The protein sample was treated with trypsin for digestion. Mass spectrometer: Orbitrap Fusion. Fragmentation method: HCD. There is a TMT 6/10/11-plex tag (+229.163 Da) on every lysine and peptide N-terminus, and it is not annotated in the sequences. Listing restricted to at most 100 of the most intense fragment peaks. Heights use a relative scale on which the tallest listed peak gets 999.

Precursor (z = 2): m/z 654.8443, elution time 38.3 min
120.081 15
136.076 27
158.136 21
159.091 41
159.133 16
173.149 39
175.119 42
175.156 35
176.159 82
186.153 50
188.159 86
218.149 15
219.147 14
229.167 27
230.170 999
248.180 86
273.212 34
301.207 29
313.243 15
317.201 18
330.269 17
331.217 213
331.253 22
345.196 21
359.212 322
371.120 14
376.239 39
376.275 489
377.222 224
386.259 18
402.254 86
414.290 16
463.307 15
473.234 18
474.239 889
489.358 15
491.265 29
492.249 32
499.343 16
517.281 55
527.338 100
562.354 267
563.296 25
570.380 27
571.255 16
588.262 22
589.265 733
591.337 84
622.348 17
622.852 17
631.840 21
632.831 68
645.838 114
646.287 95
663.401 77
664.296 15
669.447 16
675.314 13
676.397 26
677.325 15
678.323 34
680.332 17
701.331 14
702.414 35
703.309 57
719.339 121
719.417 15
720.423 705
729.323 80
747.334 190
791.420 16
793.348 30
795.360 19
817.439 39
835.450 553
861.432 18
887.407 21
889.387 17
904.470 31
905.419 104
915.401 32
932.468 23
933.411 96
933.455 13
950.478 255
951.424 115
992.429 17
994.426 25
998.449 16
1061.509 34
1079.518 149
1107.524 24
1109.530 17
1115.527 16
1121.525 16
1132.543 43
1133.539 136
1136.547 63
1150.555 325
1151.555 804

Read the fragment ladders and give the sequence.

The 2+ precursor at m/z 654.8443 corresponds to a neutral mass of 1307.674 Da.

Start at 19.018 (water plus a proton) and follow the y series from the C-terminus:
y1 376.275: +357.257 = K(+229.16)
y2 562.354: +186.079 = W
y3 663.401: +101.047 = T
y4 720.423: +57.022 = G
y5 835.450: +115.027 = D
y6 950.478: +115.028 = D
Last y ion to whole peptide (MH+): 358.20 = E with the terminal +229.16

The b-ion series, read from the N-terminus, with a start of 1.007 (one proton):
b1 359.212: +358.205 = E with the terminal +229.16
b2 474.239: +115.027 = D
b3 589.265: +115.026 = D
b4 646.287: +57.022 = G
b5 747.334: +101.047 = T
b6 933.411: +186.077 = W
From the final b ion to the full peptide (MH+, water subtracted): 357.26 = K(+229.16)

So the match is EDDGTWK, and its mass works out to 1307.676 Da.

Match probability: 0.99
Marked peaks: 376.275 y_1 +K, 562.354 y_2 +W, 663.401 y_3 +T, 720.423 y_4 +G, 835.450 y_5 +D, 950.478 y_6 +D, 359.212 b_1 +E, 474.239 b_2 +D, 589.265 b_3 +D, 646.287 b_4 +G, 747.334 b_5 +T, 933.411 b_6 +W, 702.414 y_4-H2O, 817.439 y_5-H2O, 932.468 y_6-H2O, 933.455 y_6-NH3, 571.255 b_3-H2O, 729.323 b_5-H2O, 915.401 b_6-H2O, 331.217 a_1, 719.339 a_5, 905.419 a_6, 645.838 p-H2O++, 159.091 immonium W, 230.170 intact tag